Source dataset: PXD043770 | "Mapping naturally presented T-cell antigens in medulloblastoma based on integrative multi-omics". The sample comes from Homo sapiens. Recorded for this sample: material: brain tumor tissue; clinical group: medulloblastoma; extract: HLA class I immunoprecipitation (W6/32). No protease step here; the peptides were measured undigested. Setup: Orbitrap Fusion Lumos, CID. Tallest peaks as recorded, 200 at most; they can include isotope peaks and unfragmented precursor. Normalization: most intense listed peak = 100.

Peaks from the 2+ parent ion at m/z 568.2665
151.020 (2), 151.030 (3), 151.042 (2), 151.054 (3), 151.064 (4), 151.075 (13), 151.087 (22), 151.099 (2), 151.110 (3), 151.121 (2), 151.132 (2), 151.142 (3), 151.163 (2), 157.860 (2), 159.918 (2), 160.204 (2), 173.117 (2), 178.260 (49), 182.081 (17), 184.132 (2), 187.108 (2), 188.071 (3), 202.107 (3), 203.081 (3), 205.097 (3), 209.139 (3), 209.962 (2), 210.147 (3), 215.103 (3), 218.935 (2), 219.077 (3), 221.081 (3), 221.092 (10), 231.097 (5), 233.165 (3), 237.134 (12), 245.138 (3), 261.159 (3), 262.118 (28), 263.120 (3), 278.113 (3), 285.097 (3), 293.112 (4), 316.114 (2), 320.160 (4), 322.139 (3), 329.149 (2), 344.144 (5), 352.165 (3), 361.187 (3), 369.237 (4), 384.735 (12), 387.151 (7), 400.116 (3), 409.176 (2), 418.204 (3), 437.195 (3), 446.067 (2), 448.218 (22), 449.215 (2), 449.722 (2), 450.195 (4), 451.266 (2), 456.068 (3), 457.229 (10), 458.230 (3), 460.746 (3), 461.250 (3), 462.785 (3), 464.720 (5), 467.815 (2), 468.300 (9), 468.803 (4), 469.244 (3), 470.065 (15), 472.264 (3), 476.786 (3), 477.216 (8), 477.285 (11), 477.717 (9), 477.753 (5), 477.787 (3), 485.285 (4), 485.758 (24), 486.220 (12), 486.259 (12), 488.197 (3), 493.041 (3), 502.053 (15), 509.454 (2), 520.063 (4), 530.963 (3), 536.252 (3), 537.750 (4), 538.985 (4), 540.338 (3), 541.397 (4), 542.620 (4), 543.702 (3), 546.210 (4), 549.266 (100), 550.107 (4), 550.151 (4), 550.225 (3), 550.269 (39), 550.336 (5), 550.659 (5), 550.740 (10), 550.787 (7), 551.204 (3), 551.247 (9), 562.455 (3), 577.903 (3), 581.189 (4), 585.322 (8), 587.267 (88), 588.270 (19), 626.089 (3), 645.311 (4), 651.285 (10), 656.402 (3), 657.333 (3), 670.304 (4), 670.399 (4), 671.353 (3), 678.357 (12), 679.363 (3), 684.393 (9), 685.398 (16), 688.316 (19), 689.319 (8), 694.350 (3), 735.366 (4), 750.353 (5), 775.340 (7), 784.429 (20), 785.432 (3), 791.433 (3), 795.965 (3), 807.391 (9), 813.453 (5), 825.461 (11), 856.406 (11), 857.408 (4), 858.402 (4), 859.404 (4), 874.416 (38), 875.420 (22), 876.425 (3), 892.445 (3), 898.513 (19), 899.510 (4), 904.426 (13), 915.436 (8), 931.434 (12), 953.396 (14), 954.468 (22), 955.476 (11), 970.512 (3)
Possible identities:
  VEGDSVTSVGW 0.99
Modifications: none
Formula: C49H74N12O19
Mass error: -0.8 ppm
Matched intensity: 32%
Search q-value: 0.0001
Source protein: Fizzy-related protein homolog (FZR1, Q9UM11)
Protein positions: 227-237
Organism: Homo sapiens
Stretches of unproven order: V1-D4
Peak labels: 205.097 y1; 262.118 y2; 263.120 y2 13C; 361.187 y3; 448.218 y4; 488.197 b5; 549.266 y5; 587.267 b6; 588.270 b6 13C; 670.304 b7-H2O; 688.316 b7; 689.319 b7 13C; 735.366 y7; 775.340 b8; 856.406 b9-H2O; 857.408 b9-H2O 13C; 874.416 b9; 875.420 b9 13C; 876.425 b9 13C2; 931.434 b10